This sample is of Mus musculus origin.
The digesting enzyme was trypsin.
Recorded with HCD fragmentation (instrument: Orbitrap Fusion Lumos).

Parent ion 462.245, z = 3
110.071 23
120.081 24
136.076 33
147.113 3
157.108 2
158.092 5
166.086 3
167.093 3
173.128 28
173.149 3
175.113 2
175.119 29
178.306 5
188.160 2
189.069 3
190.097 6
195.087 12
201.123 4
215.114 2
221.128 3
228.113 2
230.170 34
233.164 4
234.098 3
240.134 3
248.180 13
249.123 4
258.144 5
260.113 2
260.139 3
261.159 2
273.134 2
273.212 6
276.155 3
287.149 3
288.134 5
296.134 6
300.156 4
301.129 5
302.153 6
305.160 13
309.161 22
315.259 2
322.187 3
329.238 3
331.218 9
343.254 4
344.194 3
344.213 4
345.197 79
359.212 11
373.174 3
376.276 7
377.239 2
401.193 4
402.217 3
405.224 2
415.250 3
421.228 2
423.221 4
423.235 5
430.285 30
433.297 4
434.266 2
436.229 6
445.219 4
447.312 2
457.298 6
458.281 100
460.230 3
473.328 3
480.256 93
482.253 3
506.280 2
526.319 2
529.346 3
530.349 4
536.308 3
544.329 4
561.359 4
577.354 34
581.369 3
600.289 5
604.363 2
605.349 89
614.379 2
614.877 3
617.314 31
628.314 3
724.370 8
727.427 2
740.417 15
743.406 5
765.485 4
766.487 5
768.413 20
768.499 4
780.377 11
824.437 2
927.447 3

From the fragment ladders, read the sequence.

Precursor m/z 462.245 at 3+ works out to 1383.713 Da neutral mass.

y fragments, read from the C-terminus, starting with one water and one proton (19.018):
y1 175.119: +156.101 = R
y2 322.187: +147.068 = F
y3 423.235: +101.048 = T
y4 480.256: +57.021 = G
y5 617.314: +137.058 = H
y6 780.377: +163.063 = Y
y7 927.447: +147.070 = F
Gap from the last y ion to MH+: 457.27 = a gap that may be D + L/I, or E + V, or M + P, after taking off the terminal +229.16 (this step gives no order)

The b ions, taken from the N-terminus, build up from a proton (1.007):
b1 345.197: +344.190 = D with the terminal +229.16
b2 458.281: +113.084 = L/I
b3 605.349: +147.068 = F
b4 768.413: +163.064 = Y

The assignment is (+229.16)-DLFYHGTFR, and calculation gives its mass as 1383.714 Da. These steps cannot tell L from I.

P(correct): 99%
Fragment ions: 110.071 Imm-H, 120.081 Imm-F, 136.076 Imm-Y, 157.108 y_1-18, 158.092 y_1-17, 167.093 int(HG-28), 175.119 y_1, 195.087 int(HG), 221.128 int(TF-28), 230.170 tag ion, 233.164 int(LF-28), 249.123 int(TF), 261.159 int(LF), 273.134 int(YH-28), 296.134 int(HGT), 300.156 y_5-18^2, 301.129 int(YH), 305.160 y_2-17, 309.161 y_5^2, 322.187 y_2, 345.197 b_1, 405.224 y_3-18, 423.235 y_3, 430.285 a_2, 458.281 b_2, 480.256 y_4, 577.354 a_3, 600.289 y_5-17, 605.349 b_3, 617.314 y_5, 740.417 a_4, 768.413 b_4, 780.377 y_6, 927.447 y_7